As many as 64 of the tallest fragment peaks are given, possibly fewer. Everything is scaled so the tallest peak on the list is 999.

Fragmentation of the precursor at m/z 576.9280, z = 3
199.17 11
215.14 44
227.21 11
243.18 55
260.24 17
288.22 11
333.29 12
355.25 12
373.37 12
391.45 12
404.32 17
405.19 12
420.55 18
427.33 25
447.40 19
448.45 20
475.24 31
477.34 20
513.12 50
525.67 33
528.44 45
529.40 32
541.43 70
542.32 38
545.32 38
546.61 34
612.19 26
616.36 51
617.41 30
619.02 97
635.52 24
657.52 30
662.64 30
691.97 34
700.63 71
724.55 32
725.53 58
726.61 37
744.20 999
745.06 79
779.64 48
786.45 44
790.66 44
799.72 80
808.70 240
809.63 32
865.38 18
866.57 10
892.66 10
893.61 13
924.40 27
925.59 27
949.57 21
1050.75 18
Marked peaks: 786.45 = y6 | 949.57 = y7 +Y | 525.67 = y8²⁺ +T | 619.02 = y9²⁺ +W | 744.20 = y11²⁺ +SY | 808.70 = y12²⁺ +E | 243.18 = b2 +IE | 215.14 = a2
Potential peptides:
1) IESYWTYEVC(cam)H(cam)GK - 60%
2) IESYWTYE(cam)VC(cam)HGK - 10%
Neutral mass: 1727.762 Da

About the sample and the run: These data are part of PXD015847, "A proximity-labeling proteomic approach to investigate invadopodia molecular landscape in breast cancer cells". Source species: Homo sapiens. The protein sample was treated with trypsin for digestion. What were the spectra measured on? LTQ Orbitrap Velos. Expect fragment mass errors of up to 0.5 m/z.